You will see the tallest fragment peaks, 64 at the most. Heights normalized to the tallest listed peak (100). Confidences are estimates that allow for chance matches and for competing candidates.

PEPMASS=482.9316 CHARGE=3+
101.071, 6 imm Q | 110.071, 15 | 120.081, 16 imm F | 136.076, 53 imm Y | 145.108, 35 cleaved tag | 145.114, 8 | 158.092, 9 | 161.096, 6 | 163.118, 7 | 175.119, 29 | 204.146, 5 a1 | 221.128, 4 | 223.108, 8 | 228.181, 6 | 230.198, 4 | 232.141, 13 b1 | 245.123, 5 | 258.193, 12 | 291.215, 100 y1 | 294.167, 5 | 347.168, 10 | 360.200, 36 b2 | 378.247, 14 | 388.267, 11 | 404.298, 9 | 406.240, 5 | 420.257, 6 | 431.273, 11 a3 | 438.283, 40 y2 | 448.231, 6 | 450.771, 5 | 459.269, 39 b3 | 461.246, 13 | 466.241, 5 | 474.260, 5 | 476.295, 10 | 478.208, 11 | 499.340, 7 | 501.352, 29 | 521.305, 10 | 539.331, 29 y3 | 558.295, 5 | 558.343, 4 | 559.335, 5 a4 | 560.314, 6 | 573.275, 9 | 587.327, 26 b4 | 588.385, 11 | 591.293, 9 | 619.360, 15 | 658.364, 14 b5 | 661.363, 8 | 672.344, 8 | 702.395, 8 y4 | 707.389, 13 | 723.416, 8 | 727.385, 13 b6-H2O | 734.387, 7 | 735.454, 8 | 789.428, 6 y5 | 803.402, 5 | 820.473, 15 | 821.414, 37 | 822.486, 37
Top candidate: [iTRAQ4plex]-SQVQASYTFK[iTRAQ4plex]
ID confidence: firm
Molecular formula: C60[13C]6H103N15[15N]2O19 | Calculated mass: 1445.7758 Da | Explained intensity: 49% | Precursor neutral mass: 1445.773 Da | Residues whose order the peaks leave open: none

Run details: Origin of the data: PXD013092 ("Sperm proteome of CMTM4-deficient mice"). The analysed material came from Mus musculus. The sample: material: sperm; itraq mix: Cmtm4 knockout and wild type. The proteins had been digested by trypsin. Instrument: Q Exactive.